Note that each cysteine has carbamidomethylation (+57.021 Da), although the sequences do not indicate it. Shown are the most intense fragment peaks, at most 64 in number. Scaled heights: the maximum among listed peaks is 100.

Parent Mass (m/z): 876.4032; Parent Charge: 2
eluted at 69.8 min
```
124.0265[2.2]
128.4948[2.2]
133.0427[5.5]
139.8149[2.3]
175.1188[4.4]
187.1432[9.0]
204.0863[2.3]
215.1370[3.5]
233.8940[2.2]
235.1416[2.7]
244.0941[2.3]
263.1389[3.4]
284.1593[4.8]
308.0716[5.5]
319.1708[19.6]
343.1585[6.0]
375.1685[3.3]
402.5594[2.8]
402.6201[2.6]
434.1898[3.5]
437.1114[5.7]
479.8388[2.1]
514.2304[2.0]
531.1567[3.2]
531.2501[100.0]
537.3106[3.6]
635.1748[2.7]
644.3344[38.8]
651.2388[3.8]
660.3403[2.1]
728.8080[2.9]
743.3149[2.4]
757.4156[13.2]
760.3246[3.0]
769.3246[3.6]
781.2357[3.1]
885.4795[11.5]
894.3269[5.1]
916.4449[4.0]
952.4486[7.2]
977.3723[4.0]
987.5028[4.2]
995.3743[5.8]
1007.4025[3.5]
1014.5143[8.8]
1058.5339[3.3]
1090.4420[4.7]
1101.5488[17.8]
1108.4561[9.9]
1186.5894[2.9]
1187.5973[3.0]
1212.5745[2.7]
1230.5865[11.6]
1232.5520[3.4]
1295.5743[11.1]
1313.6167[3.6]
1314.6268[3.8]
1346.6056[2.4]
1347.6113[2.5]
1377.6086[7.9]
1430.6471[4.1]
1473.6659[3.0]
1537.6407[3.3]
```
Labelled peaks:
175.1188 → y1 +R
319.1708 → y3 +GS
434.1898 → y4 +D
531.2501 → y5 +P
644.3344 → y6 +L
757.4156 → y7 +I
885.4795 → y8 +Q
1014.5143 → y9 +E
1101.5488 → y10 +S
1230.5865 → y11 +E
1377.6086 → y12 +M[+15.9949]
1537.6407 → y13 +C
769.3246 → y13++
215.1370 → b2 +TL
375.1685 → b3 +C
651.2388 → b5 +M[+15.9949]E
995.3743 → b8 +SEQ
1108.4561 → b9 +I
514.2304 → y5-NH3
1212.5745 → y11-H2O
1313.6167 → y12-CH4SO
760.3246 → y13-H2O++
977.3723 → b8-H2O
1090.4420 → b9-H2O
187.1432 → a2
308.0716 → int CM[+15.9949]
437.1114 → int CM[+15.9949]E
133.0427 → imm C(cam)
1314.6268 → y12-CH4SO 13C
Ranked matches:
  TLCM[+15.9949]ESEQILPDGSR	99%
Modifications: oxidation on M4
Formula: C70H118N20O28S2
Monoisotopic mass: 1750.7866 Da
Matched intensity: 73%
Cleavages seen: 12 of 14
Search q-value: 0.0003
Observed mass: 1750.792 Da
Order not fixed by the main ion series: T1-L2, G13-S14

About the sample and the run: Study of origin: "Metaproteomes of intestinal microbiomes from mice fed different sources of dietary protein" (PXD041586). Sample details: strain: C57BL/6J; material: feces; treatment: 20% casein protein diet. Enzyme: trypsin. Spectra were recorded on Q Exactive HF using HCD fragmentation.